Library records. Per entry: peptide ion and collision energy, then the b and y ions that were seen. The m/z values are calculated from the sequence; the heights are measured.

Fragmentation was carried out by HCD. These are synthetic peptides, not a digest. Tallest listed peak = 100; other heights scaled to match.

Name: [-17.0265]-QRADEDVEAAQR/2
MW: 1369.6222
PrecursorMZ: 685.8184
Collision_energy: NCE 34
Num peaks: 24
175.119 58 y1
268.140 40 b2
303.178 10 y2
339.178 7 b3
349.641 2 b6²⁺
374.215 14 y3
399.175 3 b7²⁺
445.252 63 y4
454.204 66 b4
463.696 6 b8²⁺
499.215 3 b9²⁺
574.294 35 y5
583.247 15 b5
673.363 97 y6
698.274 100 b6
788.390 35 y7
797.342 19 b7
917.432 46 y8
926.385 46 b8
997.422 25 b9
1032.459 12 y9
1068.459 21 b10
1103.496 24 y10
1196.518 18 b11

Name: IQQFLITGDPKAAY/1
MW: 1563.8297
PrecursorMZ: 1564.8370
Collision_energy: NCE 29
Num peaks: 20
242.150 6 b2
370.208 13 b3
452.250 3 y4
517.277 21 b4
549.303 100 y5
630.361 33 b5
664.330 2 y6
721.352 7 y7
743.445 21 b6
822.399 19 y8
844.493 8 b7
901.514 2 b8
935.483 10 y9
1016.541 26 b9
1048.567 5 y10
1195.636 5 y11
1241.689 2 b11
1312.726 17 b12
1323.694 3 y12
1383.763 15 b13

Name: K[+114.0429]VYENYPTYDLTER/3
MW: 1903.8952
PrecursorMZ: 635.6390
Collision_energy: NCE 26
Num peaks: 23
175.119 4 y1
304.162 3 y2
342.214 9 b2
374.685 3 b5²⁺
398.695 4 y6²⁺
405.209 11 y3
456.217 4 b6²⁺
497.746 100 y8²⁺
504.743 2 b7²⁺
505.277 6 b3
518.293 20 y4
555.267 3 b8²⁺
579.277 6 y9²⁺
633.320 39 y5
634.320 19 b4
694.312 1 b10²⁺
748.362 66 b5
796.384 44 y6
897.431 36 y7
911.426 57 b6
994.484 73 y8
1109.526 4 b8
1387.616 1 b10

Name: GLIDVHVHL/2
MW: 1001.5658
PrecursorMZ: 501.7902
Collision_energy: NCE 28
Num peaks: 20
132.102 8 y1
171.113 30 b2
253.148 1 y4²⁺
269.161 27 y2
284.197 9 b3
302.682 8 y5²⁺
360.195 13 y6²⁺
368.229 15 y3
399.224 8 b4
416.737 70 y7²⁺
436.243 9 b8²⁺
473.279 9 y8²⁺
498.292 3 b5
505.288 26 y4
604.357 29 y5
635.351 5 b6
719.383 100 y6
734.420 4 b7
832.468 59 y7
871.478 6 b8

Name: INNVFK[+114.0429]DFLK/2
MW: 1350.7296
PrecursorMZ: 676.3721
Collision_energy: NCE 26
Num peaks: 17
147.113 13 y1
228.134 30 b2
260.197 7 y2
342.177 32 b3
407.265 7 y3
441.246 20 b4
522.292 15 y4
562.809 14 y8²⁺
619.830 32 y9²⁺
764.430 18 y5
830.452 6 b6
911.499 100 y6
1010.567 27 y7
1092.547 5 b8
1124.610 43 y8
1205.631 6 b9
1238.653 7 y9

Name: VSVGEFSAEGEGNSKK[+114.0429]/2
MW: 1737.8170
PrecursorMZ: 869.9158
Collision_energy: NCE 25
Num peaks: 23
187.108 16 b2
261.156 38 y1
389.251 17 y2
472.240 19 b5
476.283 23 y3
590.326 11 y4
619.309 8 b6
634.299 9 y11²⁺
647.347 46 y5
698.821 10 y12²⁺
727.331 49 y13²⁺
776.390 13 y6
776.866 62 y14²⁺
777.378 33 b8
820.382 26 y15²⁺
833.411 84 y7
906.420 20 b9
962.454 58 y8
963.442 11 b10
1033.491 58 y9
1120.523 100 y10
1267.591 70 y11
1453.655 36 y13

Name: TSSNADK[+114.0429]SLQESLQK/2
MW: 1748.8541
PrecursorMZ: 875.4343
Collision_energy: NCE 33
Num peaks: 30
147.113 17 y1
189.087 21 b2
275.171 28 y2
276.119 2 b3
388.255 20 y3
390.162 9 b4
461.199 21 b5
475.287 52 y4
576.226 13 b6
587.825 4 y9²⁺
604.330 41 y5
638.294 2 b11²⁺
645.338 5 y10²⁺
680.857 8 y11²⁺
732.389 42 y6
737.878 9 y12²⁺
781.394 10 y13²⁺
824.910 5 y14²⁺
845.473 39 y7
905.396 6 b8
932.505 100 y8
1018.480 5 b9
1146.539 4 b10
1174.643 36 y9
1275.581 3 b11
1289.670 44 y10
1360.707 23 y11
1474.750 7 y12
1475.697 4 b13
1561.782 5 y13

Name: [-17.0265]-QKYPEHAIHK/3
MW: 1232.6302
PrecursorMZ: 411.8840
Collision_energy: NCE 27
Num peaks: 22
147.113 24 y1
240.134 50 b2
284.172 15 y2
303.180 16 y5²⁺
367.701 4 y6²⁺
383.680 28 b6²⁺
397.256 11 y3
403.198 54 b3
416.227 100 y7²⁺
419.198 9 b7²⁺
468.293 27 y4
475.740 2 b8²⁺
497.759 50 y8²⁺
500.250 9 b4
544.270 26 b9²⁺
605.352 15 y5
629.293 16 b5
734.394 4 y6
766.352 3 b6
831.447 3 y7
837.389 5 b7
950.473 11 b8